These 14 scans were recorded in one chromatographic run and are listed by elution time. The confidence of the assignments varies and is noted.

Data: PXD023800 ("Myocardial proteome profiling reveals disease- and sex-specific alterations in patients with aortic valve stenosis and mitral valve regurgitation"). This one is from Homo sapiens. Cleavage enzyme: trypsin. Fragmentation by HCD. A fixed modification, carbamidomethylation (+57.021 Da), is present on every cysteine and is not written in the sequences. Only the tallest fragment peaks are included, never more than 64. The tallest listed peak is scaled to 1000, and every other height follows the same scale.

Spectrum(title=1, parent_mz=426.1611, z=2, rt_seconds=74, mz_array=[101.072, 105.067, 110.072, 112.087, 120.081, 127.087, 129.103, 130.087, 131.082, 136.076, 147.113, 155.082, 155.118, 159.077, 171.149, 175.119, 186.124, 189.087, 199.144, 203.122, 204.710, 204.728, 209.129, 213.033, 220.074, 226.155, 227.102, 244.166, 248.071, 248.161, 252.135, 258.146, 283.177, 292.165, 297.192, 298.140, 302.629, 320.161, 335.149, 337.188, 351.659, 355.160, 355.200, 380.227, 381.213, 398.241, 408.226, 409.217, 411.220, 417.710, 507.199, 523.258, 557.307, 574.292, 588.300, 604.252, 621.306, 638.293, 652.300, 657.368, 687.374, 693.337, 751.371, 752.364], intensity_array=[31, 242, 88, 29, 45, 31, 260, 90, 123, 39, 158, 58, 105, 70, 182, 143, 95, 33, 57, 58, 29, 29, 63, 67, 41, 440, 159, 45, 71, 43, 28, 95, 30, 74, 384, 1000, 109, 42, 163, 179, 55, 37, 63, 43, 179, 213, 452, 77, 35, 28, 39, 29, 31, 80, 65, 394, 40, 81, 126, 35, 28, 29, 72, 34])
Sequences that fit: {"SCPGDCR": "more likely than not, 80%"}
Assigned peaks: 112.09 [immonium R-NH3], 175.12 [y1], 220.07 [a2], 248.07 [b2], 302.63 [y5^2], 335.15 [y2], 507.20 [y4], 604.25 [y5]

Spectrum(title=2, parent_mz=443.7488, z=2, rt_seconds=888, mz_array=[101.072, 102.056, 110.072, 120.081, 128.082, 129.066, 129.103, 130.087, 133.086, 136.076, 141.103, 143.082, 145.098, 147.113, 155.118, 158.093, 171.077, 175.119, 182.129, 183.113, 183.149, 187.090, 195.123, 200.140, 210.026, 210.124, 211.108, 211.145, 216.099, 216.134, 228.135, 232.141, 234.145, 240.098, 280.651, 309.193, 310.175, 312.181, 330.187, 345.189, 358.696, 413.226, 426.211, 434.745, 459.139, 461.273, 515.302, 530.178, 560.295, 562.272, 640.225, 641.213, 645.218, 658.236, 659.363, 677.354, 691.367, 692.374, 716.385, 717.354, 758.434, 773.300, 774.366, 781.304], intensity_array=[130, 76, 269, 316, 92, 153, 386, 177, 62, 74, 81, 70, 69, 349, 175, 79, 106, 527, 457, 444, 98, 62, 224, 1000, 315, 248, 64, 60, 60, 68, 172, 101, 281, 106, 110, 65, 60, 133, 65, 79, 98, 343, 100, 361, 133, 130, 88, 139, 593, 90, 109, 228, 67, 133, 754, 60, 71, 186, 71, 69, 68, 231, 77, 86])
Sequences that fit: {"QVVFTHR": "almost certain, 99%"}
Chemical formula: C40H63N13O10
Cleavages seen: 6 of 6
Protein's organism: Homo sapiens
Assigned peaks: 101.07 [a1], 110.07 [immonium H], 120.08 [immonium F], 158.09 [y1-NH3], 175.12 [y1], 200.14 [a2], 210.12 [b2-H2O], 211.11 [b2-NH3], 228.14 [b2], 280.65 [y4^2], 309.19 [b3-H2O], 310.18 [b3-NH3], 312.18 [y2], 330.19 [y5^2], 413.23 [y3], 434.75 [parent-H2O^2], 560.30 [y4], 659.36 [y5], 758.43 [y6]

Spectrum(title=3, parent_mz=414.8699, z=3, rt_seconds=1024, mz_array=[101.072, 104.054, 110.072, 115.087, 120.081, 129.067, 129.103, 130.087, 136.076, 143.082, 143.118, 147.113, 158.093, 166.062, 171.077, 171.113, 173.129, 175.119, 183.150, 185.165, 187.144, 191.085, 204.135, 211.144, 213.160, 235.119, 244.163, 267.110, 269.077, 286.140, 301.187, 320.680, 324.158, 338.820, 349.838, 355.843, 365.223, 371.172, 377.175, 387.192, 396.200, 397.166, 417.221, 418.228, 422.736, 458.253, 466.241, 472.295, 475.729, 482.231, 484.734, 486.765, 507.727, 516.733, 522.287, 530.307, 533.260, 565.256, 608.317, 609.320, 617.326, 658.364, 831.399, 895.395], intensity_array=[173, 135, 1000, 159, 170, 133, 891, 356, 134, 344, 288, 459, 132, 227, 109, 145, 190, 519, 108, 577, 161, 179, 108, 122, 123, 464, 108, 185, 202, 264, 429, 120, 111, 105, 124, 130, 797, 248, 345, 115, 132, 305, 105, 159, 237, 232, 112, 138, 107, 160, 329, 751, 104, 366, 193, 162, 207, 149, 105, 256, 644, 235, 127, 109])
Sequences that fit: {"IPHEFHTSM[+15.9949]K": "almost certain, 99%"}
Chemical formula: C55H83N15O16S
Cleavages seen: 5 of 9
Protein's organism: Homo sapiens
Assigned peaks: 104.05 [immonium M], 110.07 [immonium H], 120.08 [immonium F], 129.10 [y1-H2O], 130.09 [y1-NH3], 147.11 [y1], 183.15 [a2], 211.14 [b2], 377.18 [y9^3], 418.23 [y4-CH4SO], 482.23 [y4], 484.73 [y8-CH4SO^2], 507.73 [y8-H2O^2], 516.73 [y8^2], 533.26 [y9-CH4SO^2], 565.26 [y9^2], 831.40 [y7-CH4SO], 895.40 [y7]

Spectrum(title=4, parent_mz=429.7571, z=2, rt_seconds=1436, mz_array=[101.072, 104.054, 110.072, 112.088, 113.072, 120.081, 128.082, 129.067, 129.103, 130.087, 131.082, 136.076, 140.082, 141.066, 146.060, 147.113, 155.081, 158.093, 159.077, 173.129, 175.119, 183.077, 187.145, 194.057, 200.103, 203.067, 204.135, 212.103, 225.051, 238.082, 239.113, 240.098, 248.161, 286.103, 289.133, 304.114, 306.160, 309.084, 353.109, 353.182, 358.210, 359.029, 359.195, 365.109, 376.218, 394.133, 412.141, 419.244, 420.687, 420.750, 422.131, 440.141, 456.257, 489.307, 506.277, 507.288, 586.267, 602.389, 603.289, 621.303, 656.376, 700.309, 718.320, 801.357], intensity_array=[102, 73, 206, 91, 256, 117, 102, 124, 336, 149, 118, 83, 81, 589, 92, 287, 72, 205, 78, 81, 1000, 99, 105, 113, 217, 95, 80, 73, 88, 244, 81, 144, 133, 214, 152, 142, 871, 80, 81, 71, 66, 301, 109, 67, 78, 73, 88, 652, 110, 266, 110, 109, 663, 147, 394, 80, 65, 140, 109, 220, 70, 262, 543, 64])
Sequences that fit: {"QQLLQTK": "highly likely, 90%"}
Chemical formula: C37H67N11O12
Cleavages seen: 5 of 6
Protein's organism: Homo sapiens
Assigned peaks: 101.07 [a1], 129.10 [y1-H2O], 130.09 [y1-NH3], 147.11 [y1], 239.11 [b2-H2O], 240.10 [b2-NH3], 248.16 [y2], 353.18 [b3-NH3], 358.21 [y3-H2O], 359.20 [y3-NH3], 376.22 [y3], 420.75 [parent-H2O^2], 489.31 [y4], 602.39 [y5]

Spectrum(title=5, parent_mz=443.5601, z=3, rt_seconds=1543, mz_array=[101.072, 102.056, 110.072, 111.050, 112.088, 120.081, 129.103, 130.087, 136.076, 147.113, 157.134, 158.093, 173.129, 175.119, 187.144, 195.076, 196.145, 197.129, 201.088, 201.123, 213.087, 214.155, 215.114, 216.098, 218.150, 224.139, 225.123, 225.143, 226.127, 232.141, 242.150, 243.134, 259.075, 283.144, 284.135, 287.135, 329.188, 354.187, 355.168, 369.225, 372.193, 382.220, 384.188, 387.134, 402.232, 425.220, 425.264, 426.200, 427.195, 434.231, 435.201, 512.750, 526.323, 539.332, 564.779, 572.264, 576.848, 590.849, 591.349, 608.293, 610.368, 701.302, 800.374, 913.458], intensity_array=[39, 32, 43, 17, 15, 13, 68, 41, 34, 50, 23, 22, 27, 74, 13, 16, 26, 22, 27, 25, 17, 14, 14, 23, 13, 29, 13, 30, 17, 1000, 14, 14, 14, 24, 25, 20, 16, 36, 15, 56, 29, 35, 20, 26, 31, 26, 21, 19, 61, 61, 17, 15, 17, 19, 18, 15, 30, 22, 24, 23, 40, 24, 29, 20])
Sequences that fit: {"LSSQLVEHCQK": "highly likely, 90%"}
Chemical formula: C55H93N17O19S
Cleavages seen: 8 of 10
Protein's organism: Homo sapiens
Assigned peaks: 101.07 [immonium Q], 102.06 [immonium E], 110.07 [immonium H], 129.10 [y1-H2O], 130.09 [y1-NH3], 147.11 [y1], 173.13 [a2], 201.12 [b2], 435.20 [y3], 512.75 [y8-NH3^2], 564.78 [y9^2], 572.26 [y4], 608.29 [y10^2], 701.30 [y5], 800.37 [y6], 913.46 [y7]

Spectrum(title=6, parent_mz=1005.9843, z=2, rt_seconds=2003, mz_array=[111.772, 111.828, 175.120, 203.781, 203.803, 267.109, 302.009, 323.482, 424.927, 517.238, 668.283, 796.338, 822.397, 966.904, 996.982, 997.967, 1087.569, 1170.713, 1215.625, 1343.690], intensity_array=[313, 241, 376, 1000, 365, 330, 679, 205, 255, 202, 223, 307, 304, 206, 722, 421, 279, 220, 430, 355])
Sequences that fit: {"HETYHQQGQCQVLVQR": "highly likely, 90%"}
Chemical formula: C84H131N29O27S
Cleavages seen: 6 of 15
Protein's organism: Homo sapiens
Assigned peaks: 175.12 [y1], 267.11 [b2], 668.28 [b5], 796.34 [b6], 822.40 [y13^2], 996.98 [parent-H2O^2], 1087.57 [y9], 1215.63 [y10], 1343.69 [y11]

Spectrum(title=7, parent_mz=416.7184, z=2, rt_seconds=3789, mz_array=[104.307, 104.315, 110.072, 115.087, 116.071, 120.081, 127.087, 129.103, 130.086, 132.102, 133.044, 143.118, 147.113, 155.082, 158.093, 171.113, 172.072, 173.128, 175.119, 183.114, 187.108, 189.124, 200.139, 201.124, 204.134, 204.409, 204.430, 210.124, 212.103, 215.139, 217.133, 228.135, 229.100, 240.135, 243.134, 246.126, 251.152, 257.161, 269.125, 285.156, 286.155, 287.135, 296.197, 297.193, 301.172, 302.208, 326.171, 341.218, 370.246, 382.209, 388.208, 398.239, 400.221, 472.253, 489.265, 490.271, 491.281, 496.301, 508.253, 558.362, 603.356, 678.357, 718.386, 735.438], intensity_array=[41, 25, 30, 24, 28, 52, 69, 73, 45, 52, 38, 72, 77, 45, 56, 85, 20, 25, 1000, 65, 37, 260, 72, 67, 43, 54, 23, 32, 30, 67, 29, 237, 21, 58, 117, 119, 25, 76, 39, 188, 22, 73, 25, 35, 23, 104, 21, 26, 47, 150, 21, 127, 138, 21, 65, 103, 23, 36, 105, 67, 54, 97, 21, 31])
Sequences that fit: {"GPGLFGER": "almost certain, 99%"}
Chemical formula: C37H57N11O11
Cleavages seen: 6 of 7
Protein's organism: Homo sapiens
Assigned peaks: 120.08 [immonium F], 127.09 [a2], 155.08 [b2], 158.09 [y1-NH3], 175.12 [y1], 212.10 [b3], 287.14 [y2-NH3], 388.21 [y7^2], 472.25 [b5], 508.25 [y4], 678.36 [y6]

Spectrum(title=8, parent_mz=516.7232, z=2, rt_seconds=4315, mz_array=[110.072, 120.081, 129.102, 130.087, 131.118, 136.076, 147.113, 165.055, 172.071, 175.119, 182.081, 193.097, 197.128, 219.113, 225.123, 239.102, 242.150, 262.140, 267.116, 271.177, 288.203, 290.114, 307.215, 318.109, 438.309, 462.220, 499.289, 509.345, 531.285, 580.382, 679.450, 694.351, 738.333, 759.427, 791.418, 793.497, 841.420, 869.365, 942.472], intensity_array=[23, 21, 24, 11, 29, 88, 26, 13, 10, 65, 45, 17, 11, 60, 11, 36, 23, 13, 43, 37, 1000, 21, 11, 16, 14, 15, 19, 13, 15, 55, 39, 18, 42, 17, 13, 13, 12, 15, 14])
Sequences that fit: {"YMFEAEDK": "highly likely, 90%"}
Chemical formula: C46H65N9O16S
Cleavages seen: 5 of 7
Protein's organism: Homo sapiens
Assigned peaks: 120.08 [immonium F], 129.10 [y1-H2O], 130.09 [y1-NH3], 136.08 [immonium Y], 147.11 [y1], 262.14 [y2], 267.12 [a2], 462.22 [y4], 738.33 [y6], 869.37 [y7]

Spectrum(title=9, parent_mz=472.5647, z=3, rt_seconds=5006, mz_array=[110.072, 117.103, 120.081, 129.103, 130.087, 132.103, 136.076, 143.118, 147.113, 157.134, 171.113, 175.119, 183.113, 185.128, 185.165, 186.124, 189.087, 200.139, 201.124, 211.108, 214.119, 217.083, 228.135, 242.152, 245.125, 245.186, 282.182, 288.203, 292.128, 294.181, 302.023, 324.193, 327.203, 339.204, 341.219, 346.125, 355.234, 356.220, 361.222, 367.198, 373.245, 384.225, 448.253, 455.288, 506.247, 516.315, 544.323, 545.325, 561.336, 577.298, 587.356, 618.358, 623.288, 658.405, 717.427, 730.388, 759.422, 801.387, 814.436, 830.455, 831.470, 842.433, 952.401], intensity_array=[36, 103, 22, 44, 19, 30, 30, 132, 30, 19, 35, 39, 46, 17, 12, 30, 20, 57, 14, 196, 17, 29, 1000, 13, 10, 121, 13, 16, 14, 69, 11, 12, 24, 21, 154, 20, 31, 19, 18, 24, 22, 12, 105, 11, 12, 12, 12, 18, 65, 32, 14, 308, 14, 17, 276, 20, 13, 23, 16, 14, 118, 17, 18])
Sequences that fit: {"GLSEEVSHPADFK": "highly likely, 90%"}
Chemical formula: C62H94N16O22
Cleavages seen: 5 of 12
Protein's organism: Homo sapiens
Assigned peaks: 110.07 [immonium H], 120.08 [immonium F], 129.10 [y1-H2O], 130.09 [y1-NH3], 143.12 [a2], 147.11 [y1], 171.11 [b2], 294.18 [y2], 506.25 [y9-H2O^2], 577.30 [y5], 623.29 [y11^2], 801.39 [y7]

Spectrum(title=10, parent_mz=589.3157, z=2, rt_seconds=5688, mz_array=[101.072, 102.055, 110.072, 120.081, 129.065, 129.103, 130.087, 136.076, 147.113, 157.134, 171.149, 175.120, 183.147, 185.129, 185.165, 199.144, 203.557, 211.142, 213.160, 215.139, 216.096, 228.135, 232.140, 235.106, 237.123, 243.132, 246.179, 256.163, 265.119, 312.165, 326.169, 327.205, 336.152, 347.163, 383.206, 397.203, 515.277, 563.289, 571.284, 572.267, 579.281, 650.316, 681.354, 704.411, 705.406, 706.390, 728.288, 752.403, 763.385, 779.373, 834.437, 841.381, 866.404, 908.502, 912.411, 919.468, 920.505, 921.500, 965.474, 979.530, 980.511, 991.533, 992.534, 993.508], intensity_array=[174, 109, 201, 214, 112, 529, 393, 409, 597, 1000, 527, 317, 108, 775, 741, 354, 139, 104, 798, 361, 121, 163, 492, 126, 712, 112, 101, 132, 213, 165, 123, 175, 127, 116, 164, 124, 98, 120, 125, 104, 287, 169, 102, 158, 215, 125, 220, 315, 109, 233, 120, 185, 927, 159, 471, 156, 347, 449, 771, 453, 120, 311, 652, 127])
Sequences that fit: {"VLVSSEMGISR": "almost certain, 99%"}
Chemical formula: C49H88N14O17S
Cleavages seen: 4 of 10
Protein's organism: Homo sapiens
Assigned peaks: 102.06 [immonium E], 175.12 [y1], 185.17 [a2], 213.16 [b2], 779.37 [y7], 866.40 [y8], 965.47 [y9]

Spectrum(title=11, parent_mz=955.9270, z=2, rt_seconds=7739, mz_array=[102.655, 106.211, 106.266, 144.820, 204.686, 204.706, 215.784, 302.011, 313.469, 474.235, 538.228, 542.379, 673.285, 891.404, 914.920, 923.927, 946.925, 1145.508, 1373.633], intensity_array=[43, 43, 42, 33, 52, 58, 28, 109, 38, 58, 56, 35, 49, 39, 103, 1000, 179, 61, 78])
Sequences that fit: {"EREEEPLFDIDSEM[+15.9949]R": "highly likely, 90%"}
Chemical formula: C79H123N21O32S
Cleavages seen: 4 of 14
Protein's organism: Homo sapiens
Assigned peaks: 538.23 [y4], 673.29 [b5], 891.40 [y14^2], 923.93 [parent-CH4SO^2], 946.93 [parent-H2O^2], 1145.51 [b9], 1373.63 [b11]

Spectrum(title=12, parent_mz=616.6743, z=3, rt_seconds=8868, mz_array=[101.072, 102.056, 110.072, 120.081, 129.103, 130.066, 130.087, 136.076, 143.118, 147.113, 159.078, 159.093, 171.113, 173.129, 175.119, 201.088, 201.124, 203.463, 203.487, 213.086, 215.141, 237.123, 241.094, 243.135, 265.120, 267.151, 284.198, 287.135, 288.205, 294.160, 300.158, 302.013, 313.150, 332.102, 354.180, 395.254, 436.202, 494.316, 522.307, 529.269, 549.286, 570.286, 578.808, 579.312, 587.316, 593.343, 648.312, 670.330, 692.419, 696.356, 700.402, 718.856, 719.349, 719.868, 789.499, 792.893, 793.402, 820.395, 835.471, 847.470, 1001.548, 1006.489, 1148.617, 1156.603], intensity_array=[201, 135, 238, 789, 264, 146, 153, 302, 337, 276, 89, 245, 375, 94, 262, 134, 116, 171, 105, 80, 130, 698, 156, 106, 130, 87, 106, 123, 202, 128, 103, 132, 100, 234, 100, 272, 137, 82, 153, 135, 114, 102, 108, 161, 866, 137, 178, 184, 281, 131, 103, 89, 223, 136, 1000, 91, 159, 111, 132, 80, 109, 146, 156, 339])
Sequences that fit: {"VALLSHAPPDFLPNTQK": "highly likely, 90%"}
Chemical formula: C85H134N22O24
Cleavages seen: 7 of 16
Protein's organism: Homo sapiens
Assigned peaks: 101.07 [immonium Q], 110.07 [immonium H], 120.08 [immonium F], 129.10 [y1-H2O], 130.09 [y1-NH3], 143.12 [a2], 147.11 [y1], 171.11 [b2], 173.13 [LS-CO internal], 201.12 [LS internal], 213.09 [PD internal], 237.12 [y4-NH3^2], 284.20 [b3], 294.16 [y5^2], 313.15 [PNT internal], 570.29 [y5-NH3], 578.81 [y10^2], 587.32 [y5], 692.42 [b7], 700.40 [y6], 847.47 [y7], 1001.55 [b10], 1148.62 [b11], 1156.60 [y10]

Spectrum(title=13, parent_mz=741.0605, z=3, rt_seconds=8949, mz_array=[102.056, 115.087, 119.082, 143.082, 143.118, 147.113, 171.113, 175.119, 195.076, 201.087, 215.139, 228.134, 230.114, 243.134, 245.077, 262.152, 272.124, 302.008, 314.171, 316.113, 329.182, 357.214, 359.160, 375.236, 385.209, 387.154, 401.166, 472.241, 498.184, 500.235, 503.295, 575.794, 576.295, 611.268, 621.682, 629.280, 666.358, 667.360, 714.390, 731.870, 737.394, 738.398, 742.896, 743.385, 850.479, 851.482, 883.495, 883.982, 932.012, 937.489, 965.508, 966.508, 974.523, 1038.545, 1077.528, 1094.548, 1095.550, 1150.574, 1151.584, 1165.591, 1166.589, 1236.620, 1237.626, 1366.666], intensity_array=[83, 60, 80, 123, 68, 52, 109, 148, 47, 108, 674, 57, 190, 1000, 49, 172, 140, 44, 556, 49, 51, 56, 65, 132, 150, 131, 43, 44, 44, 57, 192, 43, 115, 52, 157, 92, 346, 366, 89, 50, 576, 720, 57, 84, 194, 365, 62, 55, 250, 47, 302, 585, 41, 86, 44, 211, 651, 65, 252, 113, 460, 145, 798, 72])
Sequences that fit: {"TQEPPALGPPAPAHYTSVFIK": "highly likely, 90%"}
Chemical formula: C104H157N25O29
Cleavages seen: 6 of 20
Protein's organism: Homo sapiens
Assigned peaks: 102.06 [immonium E], 147.11 [y1], 230.11 [b2], 359.16 [b3], 621.68 [y18^3], 714.39 [y13^2], 737.39 [b7], 742.90 [y14^2], 883.50 [y17^2], 932.01 [y18^2]

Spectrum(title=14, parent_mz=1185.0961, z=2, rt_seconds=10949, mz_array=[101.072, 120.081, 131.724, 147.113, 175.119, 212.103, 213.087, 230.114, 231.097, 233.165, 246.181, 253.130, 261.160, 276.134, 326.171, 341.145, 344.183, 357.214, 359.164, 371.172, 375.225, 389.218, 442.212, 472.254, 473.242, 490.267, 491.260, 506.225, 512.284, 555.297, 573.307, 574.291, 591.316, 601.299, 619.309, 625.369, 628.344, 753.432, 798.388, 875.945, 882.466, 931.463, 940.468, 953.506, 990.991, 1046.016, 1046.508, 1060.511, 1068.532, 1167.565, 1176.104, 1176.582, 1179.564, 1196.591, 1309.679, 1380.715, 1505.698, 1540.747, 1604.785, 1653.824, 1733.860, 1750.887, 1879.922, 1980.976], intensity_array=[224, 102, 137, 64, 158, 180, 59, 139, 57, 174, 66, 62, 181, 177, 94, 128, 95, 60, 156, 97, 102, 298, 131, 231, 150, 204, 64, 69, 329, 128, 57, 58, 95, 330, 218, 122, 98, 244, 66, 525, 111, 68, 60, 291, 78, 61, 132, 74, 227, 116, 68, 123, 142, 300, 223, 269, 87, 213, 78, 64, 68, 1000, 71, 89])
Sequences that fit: {"LFQTEPLCAIQDAEGAIHEVK": "almost certain, 99%"}
Chemical formula: C104H165N27O34S
Cleavages seen: 18 of 20
Protein's organism: Homo sapiens
Assigned peaks: 101.07 [immonium Q], 120.08 [immonium F], 147.11 [y1], 212.10 [QT-H2O internal], 213.09 [TE-H2O internal], 230.11 [QT internal], 231.10 [TE internal], 233.17 [a2], 246.18 [y2], 261.16 [b2], 276.13 [FQ internal], 357.21 [y3-H2O], 375.23 [y3], 389.22 [b3], 442.21 [PLCA internal], 472.25 [b4-H2O], 473.24 [b4-NH3], 490.27 [b4], 506.23 [FQTE internal], 512.28 [y4], 555.30 [PLCAI internal], 591.32 [a5], 601.30 [b5-H2O], 619.31 [b5], 625.37 [y5], 753.43 [y7], 875.95 [y16^2], 882.47 [y8], 931.46 [y17-H2O^2], 940.47 [y17^2], 953.51 [y9], 990.99 [y18^2], 1046.02 [y19-H2O^2], 1046.51 [y19-NH3^2], 1060.51 [b9], 1068.53 [y10], 1176.58 [parent-NH3^2], 1179.56 [y11-NH3], 1196.59 [y11], 1309.68 [y12], 1380.72 [y13], 1540.75 [y14], 1653.82 [y15], 1733.86 [y16-NH3], 1750.89 [y16], 1879.92 [y17], 1980.98 [y18]